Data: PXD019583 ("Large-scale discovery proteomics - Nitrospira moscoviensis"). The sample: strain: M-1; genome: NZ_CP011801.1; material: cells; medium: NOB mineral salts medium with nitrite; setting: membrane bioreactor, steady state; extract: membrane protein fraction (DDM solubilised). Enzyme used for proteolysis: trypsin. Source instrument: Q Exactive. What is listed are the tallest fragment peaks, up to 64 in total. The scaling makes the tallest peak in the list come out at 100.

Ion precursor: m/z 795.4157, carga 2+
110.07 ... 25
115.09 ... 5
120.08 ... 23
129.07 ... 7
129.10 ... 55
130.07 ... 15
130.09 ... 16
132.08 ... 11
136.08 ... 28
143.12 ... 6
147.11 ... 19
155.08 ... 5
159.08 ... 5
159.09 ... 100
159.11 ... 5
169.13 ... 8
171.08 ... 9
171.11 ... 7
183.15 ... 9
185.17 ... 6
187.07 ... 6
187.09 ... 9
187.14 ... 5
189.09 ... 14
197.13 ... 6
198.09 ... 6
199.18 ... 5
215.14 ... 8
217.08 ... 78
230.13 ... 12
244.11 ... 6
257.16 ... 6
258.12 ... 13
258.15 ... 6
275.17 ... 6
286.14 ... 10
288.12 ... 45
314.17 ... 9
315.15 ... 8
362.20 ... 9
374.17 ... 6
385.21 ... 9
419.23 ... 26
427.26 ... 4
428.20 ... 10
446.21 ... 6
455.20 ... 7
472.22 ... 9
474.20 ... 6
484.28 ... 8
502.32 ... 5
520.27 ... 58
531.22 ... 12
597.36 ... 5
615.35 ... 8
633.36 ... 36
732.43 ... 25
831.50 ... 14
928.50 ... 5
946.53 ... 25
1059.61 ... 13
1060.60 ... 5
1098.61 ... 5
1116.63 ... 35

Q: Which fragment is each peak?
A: 147.11 [y1] | 275.17 [y2] | 362.20 [y3] | 419.23 [y4] | 520.27 [y5] | 633.36 [y6] | 732.43 [y7] | 831.50 [y8] | 946.53 [y9] | 1059.61 [y10] | 1116.63 [y11] | 217.08 [b2] | 288.12 [b3] | 474.20 [b4] | 531.22 [b5] | 129.10 [y1-H2O] | 130.09 [y1-NH3] | 257.16 [y2-H2O] | 258.15 [y2-NH3] | 615.35 [y6-H2O] | 1098.61 [y11-H2O] | 189.09 [a2] | 446.21 [a4] | 143.12 [int(GL-CO)] | 171.11 [int(GL)] | 187.07 [int(DA)] | 187.14 [int(IT-CO)] | 197.13 [int(IT-H2O)] | 215.14 [int(IT)] | 230.13 [int(AW-CO)] | 244.11 [int(WG)] | 258.12 [int(AW)] | 286.14 [int(GLD)] | 314.17 [int(DVV)] | 315.15 [int(AWG)] | 374.17 [int(TGSQ)] | 385.21 [int(GLDV)] | 427.26 [int(LDVV)] | 472.22 [int(WGLD)] | 159.09 [W immonium]

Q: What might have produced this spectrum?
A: {"TDAWGLDVVITGSQK": 0.99}